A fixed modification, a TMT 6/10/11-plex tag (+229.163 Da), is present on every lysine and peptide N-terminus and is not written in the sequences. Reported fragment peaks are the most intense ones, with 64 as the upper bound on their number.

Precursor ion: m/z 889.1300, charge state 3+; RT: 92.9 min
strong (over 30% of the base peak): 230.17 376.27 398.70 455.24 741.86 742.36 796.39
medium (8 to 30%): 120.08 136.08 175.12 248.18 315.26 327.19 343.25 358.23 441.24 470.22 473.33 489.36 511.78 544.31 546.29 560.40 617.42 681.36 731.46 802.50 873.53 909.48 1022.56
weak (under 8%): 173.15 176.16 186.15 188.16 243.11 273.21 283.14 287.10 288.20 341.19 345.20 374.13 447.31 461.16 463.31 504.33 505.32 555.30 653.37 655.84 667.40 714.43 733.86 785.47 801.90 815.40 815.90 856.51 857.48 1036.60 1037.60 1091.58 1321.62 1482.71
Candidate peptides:
  QWHDILSSGGGDFYAANGALK 0.99
Formula: C115[13C]8H183N29[15N]2O35
Theoretical neutral mass: 2664.3702 Da
Mass error: -0.8 ppm
Explained intensity: 78%
Cleavages seen: 17 of 20
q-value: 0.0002
Protein: GH25853p (Dmel\CG10132, Q9VIU8)
Organism: Drosophila melanogaster
Observed mass: 2664.368 Da
Order not fixed by the main ion series: S8-G10, G11-D12
Peak identities: 230.17 is cleaved tag; 376.27 is y1; 398.70 is b4++; 796.39 is b4; 742.36 is b12++ 13C; 741.86 is b12++; 455.24 is b5++; 489.36 is y2; 802.50 is y6; 617.42 is y4; 731.46 is y5; 909.48 is b5; 873.53 is y7; 1022.56 is b6; 511.78 is b6++; 358.23 is b1; 560.40 is y3; 136.08 is Y immonium; 120.08 is F immonium; 544.31 is b2; 681.36 is b3; 546.29 is b7-H2O++; 1037.60 is y8 13C; 1036.60 is y8; 714.43 is y5-NH3; 1482.71 is b12; 815.90 is b13++ 13C; 856.51 is y7-NH3; 287.10 is GGGD internal; 555.30 is b7++; 341.19 is b3++; 1091.58 is b7-H2O; 815.40 is b13++; 653.37 is a3; 243.11 is ANG internal; 785.47 is y6-NH3; 655.84 is b10++

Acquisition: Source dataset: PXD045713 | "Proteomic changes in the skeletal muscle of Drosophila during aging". organism=Drosophila melanogaster. Sample details: run type: fraction series; strain: w1118; material: thorax (skeletal muscle), male; mixed conditions: age 1 week and 8 weeks; fraction: 1. The protease here was trypsin. Precursors were fragmented using HCD; instrument: Orbitrap Fusion.